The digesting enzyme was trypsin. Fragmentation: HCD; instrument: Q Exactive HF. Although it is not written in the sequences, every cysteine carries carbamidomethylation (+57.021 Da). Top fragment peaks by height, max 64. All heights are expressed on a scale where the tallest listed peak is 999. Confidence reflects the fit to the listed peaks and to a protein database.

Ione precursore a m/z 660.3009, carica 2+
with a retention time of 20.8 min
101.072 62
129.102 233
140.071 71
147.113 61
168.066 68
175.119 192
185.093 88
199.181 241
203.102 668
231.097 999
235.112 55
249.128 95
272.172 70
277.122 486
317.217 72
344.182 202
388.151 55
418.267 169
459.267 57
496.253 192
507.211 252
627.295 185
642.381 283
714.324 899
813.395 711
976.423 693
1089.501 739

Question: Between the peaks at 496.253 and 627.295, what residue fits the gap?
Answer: With a residue mass of 131.040, methionine (M) matches the gap of 131.042.

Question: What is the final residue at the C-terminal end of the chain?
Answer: R (arginine).

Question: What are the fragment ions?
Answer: y(1) +R at 175.119; y(4) +GYT at 496.253; y(5) +M at 627.295; y(6) +S at 714.324; y(7) +V at 813.395; y(8) +M[Dioxidation] at 976.423; y(9) +L at 1089.501; b(2) +TE at 231.097; b(3) +L at 344.182; b(4) +M[Dioxidation] at 507.211; a(2) at 203.102; int(LM[Dioxidation]-CO) at 249.128; int(LM[Dioxidation]) at 277.122

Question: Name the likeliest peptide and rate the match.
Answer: TELM[Dioxidation]VSMGYTR
Probability correct: 0.90
Other contenders: n/a